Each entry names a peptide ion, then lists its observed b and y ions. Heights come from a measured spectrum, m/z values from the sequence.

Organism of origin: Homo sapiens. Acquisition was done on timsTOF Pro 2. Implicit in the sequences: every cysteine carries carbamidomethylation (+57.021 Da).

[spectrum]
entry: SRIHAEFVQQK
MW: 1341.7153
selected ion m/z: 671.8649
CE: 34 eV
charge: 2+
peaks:
• 244.140|44 <b2>
• 275.171|18 <y2>
• 357.224|40 <b3>
• 403.230|30 <y3>
• 494.283|21 <b4>
• 502.298|12 <y4>
• 565.320|49 <b5>
• 649.367|33 <y5>
• 694.363|24 <b6>
• 778.409|30 <y6>
• 841.432|100 <b7>
• 849.446|51 <y7>
• 940.500|46 <b8>
• 986.505|10 <y8>
• 1068.558|71 <b9>

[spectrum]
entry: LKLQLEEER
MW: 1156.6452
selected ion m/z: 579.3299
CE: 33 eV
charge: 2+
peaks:
• 242.186|55 <b2>
• 304.162|37 <y2>
• 355.270|56 <b3>
• 433.204|31 <y3>
• 483.329|51 <b4>
• 562.247|22 <y4>
• 675.331|48 <y5>
• 803.389|100 <y6>
• 916.473|89 <y7>
• 1044.568|16 <y8>

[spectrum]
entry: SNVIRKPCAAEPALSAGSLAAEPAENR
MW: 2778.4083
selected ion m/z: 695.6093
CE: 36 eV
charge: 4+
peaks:
• 289.162|41 <y2>
• 489.242|28 <y4>
• 586.294|71 <y5>
• 613.819|33 <b11^2+>
• 662.346|51 <b12^2+>
• 697.864|100 <b13^2+>
• 698.431|60 <b6>
• 715.337|6 <y6>
• 754.406|34 <b14^2+>
• 786.374|70 <y7>
• 797.922|49 <b15^2+>
• 833.441|54 <b16^2+>
• 857.411|61 <y8>
• 905.467|37 <b18^2+>
• 970.495|27 <y9>
• 997.528|20 <b20^2+>
• 1097.568|24 <b22^2+>
• 1114.549|19 <y11>
• 1185.586|39 <y12>
• 1226.631|16 <b11>

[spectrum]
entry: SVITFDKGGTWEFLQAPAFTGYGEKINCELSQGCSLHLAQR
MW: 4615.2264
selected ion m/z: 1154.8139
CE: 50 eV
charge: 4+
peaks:
• 303.178|42 <y2>
• 374.215|64 <y3>
• 401.239|74 <b4>
• 487.299|39 <y4>
• 503.764|47 <b10^2+>
• 521.267|53 <y9^2+>
• 548.308|39 <b5>
• 585.296|100 <y10^2+>
• 596.803|71 <b11^2+>
• 624.358|7 <y5>
• 628.812|71 <y11^2+>
• 661.325|61 <b12^2+>
• 663.335|31 <b6>
• 734.859|73 <b13^2+>
• 737.442|37 <y6>
• 749.875|77 <y13^2+>
• 791.401|50 <b14^2+>
• 791.430|27 <b7>
• 824.474|55 <y7>
• 848.451|7 <b8>
• 855.430|54 <b15^2+>
• 890.949|44 <b16^2+>
• 905.473|20 <b9>
• 974.994|53 <b18^2+>
• 1006.520|47 <b10>
• 1007.501|29 <y17^2+>
• 1041.526|7 <y9>
• 1100.534|66 <y19^2+>
• 1169.584|33 <y10>
• 1192.600|39 <b11>
• 1210.576|44 <y21^2+>
• 1256.616|31 <y11>
• 1261.100|51 <y22^2+>
• 1321.642|34 <b12>
• 1334.634|84 <y23^2+>
• 1369.700|14 <y12>
• 1370.152|38 <y24^2+>
• 1418.679|64 <y25^2+>
• 1454.198|39 <y26^2+>
• 1468.711|38 <b13>
• 1518.227|26 <y27^2+>
• 1581.795|42 <b14>

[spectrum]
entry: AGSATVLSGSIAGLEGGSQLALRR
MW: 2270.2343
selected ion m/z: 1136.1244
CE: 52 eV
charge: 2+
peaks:
• 487.251|88 <b6>
• 744.389|100 <b9>
• 831.421|41 <b10>
• 957.559|84 <y9>
• 1015.542|55 <b12>
• 1199.686|41 <y11>
• 1256.707|62 <y12>
• 1327.744|13 <y13>

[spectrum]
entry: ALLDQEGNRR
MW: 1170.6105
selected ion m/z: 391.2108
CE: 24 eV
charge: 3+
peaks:
• 331.220|19 <y2>
• 380.196|52 <y6^2+>
• 437.710|61 <y7^2+>
• 445.263|24 <y3>
• 494.252|100 <y8^2+>
• 502.284|24 <y4>
• 550.794|53 <y9^2+>
• 631.327|17 <y5>
• 759.386|26 <y6>
• 874.413|18 <y7>

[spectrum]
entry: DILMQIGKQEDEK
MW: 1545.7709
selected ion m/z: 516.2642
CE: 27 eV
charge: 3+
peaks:
• 229.118|37 <b2>
• 342.202|19 <b3>
• 520.225|15 <y4>
• 537.775|100 <y9^2+>
• 603.295|68 <y10^2+>
• 648.284|48 <y5>
• 659.837|72 <y11^2+>
• 716.379|57 <y12^2+>
• 776.378|57 <y6>
• 833.400|38 <y7>
• 946.484|39 <y8>
• 1074.543|39 <y9>

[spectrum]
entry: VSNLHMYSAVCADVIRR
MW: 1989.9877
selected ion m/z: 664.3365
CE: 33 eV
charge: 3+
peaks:
• 301.151|30 <b3>
• 365.222|29 <y6^2+>
• 414.235|36 <b4>
• 444.304|15 <y3>
• 445.237|36 <y7^2+>
• 494.771|31 <y8^2+>
• 530.290|51 <y9^2+>
• 543.373|21 <y4>
• 551.294|57 <b5>
• 573.806|36 <y10^2+>
• 655.338|43 <y11^2+>
• 658.399|43 <y5>
• 667.305|25 <b12^2+>
• 682.334|20 <b6>
• 720.858|100 <y12^2+>
• 724.818|25 <b13^2+>
• 729.437|15 <y6>
• 774.353|16 <b14^2+>
• 789.387|92 <y13^2+>
• 845.397|18 <b7>
• 845.929|54 <y14^2+>
• 889.467|24 <y7>
• 902.951|24 <y15^2+>
• 908.945|29 <b16^2+>
• 932.429|16 <b8>
• 946.467|22 <y16^2+>
• 988.536|4 <y8>
• 1003.467|18 <b9>
• 1102.535|13 <b10>
• 1146.605|12 <y10>
• 1309.668|13 <y11>

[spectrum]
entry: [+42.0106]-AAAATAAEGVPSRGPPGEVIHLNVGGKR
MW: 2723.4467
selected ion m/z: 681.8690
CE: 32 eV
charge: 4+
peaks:
• 185.092|99 <b2>
• 256.129|91 <b3>
• 327.166|52 <b4>
• 417.257|66 <y4>
• 428.214|57 <b5>
• 440.759|93 <y8^2+>
• 497.301|76 <y9^2+>
• 499.251|22 <b6>
• 516.325|56 <y5>
• 546.835|92 <y10^2+>
• 570.288|36 <b7>
• 630.368|83 <y6>
• 743.452|52 <y7>
• 756.352|26 <b9>
• 765.431|100 <y15^2+>
• 880.511|25 <y8>
• 886.998|71 <y17^2+>
• 935.524|61 <y18^2+>
• 993.595|61 <y9>
• 1013.569|68 <y20^2+>
• 1078.090|86 <y21^2+>
• 1092.664|39 <y10>
• 1113.609|39 <y22^2+>
• 1252.628|51 <b14>
• 1278.728|30 <y12>

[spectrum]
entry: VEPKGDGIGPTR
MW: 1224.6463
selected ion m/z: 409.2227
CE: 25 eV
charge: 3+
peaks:
• 229.118|31 <b2>
• 373.219|44 <y3>
• 427.224|37 <b9^2+>
• 430.241|100 <y4>
• 499.275|57 <y10^2+>
• 563.796|90 <y11^2+>
• 600.346|93 <y6>
• 683.336|49 <b7>
• 715.373|42 <y7>
• 772.395|68 <y8>
• 900.490|65 <y9>

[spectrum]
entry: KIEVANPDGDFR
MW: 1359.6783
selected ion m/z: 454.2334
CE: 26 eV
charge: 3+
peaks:
• 322.187|82 <y2>
• 353.661|29 <y6^2+>
• 371.229|16 <b3>
• 410.683|12 <y7^2+>
• 437.214|7 <y3>
• 470.297|29 <b4>
• 494.236|96 <y4>
• 541.334|19 <b5>
• 609.263|100 <y5>
• 655.377|20 <b6>
• 706.315|77 <y6>
• 820.358|4 <y7>